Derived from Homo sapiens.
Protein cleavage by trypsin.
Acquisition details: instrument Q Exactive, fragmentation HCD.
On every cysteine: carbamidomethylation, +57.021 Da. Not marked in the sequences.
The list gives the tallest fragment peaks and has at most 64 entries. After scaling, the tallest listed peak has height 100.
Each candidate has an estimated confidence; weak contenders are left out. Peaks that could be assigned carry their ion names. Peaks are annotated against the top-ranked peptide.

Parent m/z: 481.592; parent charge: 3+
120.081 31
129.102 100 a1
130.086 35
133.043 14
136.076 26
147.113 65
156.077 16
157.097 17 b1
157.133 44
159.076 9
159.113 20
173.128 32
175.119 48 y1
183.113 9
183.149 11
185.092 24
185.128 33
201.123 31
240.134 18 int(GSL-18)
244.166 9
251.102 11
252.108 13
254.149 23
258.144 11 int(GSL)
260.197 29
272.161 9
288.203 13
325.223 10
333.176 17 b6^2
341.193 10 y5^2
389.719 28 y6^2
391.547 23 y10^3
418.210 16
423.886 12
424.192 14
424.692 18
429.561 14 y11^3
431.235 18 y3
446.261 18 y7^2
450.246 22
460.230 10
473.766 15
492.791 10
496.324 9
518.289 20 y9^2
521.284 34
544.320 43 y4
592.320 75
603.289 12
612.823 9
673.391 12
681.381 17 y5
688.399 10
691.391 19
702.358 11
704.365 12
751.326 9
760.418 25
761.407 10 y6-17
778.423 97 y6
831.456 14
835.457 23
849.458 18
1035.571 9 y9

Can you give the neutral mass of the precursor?
1441.754 Da, calculated as (m/z − 1.00728) × 3.

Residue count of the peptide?
Peptide length = 12 residues.

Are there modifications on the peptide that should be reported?
Yes. Modification entry: carbamylation on the N-terminus.

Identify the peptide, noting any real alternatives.
1) [Carbamyl]-INHGSLPHLQQR	probable, 85%
2) something unlisted	unlikely, 15%